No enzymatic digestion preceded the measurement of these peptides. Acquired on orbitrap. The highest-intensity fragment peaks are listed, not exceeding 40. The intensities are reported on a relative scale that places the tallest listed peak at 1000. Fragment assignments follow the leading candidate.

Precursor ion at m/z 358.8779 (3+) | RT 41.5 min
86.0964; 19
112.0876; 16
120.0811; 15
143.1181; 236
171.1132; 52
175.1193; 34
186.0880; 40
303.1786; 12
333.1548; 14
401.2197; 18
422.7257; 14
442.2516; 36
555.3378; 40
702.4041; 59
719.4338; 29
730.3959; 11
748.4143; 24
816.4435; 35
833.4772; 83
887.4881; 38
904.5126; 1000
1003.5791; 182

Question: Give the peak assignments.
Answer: imm. L/I 86.0964, imm. R-NH3 112.0876, imm. F 120.0811, a2 143.1181, b2 171.1132, y1 175.1193, internal-AN 186.0880, y2 303.1786, internal-ANF 333.1548, y3-NH3 442.2516, y4-NH3 555.3378, y5-NH3 702.4041, y5 719.4338, y6-NH3 816.4435, y6 833.4772, y7-NH3 887.4881, y7 904.5126, y8 1003.5791

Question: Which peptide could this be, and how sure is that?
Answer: AVANFIRQR
Reliability: almost certain

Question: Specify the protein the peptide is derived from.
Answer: DDRGK domain-containing protein 1 (DDRGK1, Q96HY6), residues 278 to 286.

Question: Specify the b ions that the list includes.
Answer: b2.

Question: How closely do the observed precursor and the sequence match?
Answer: The error is +2.3 ppm relative to the theoretical m/z of 358.8771.

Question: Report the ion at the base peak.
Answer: m/z 904.5126: y7, the last 7 residues (ANFIRQR), charge 1+.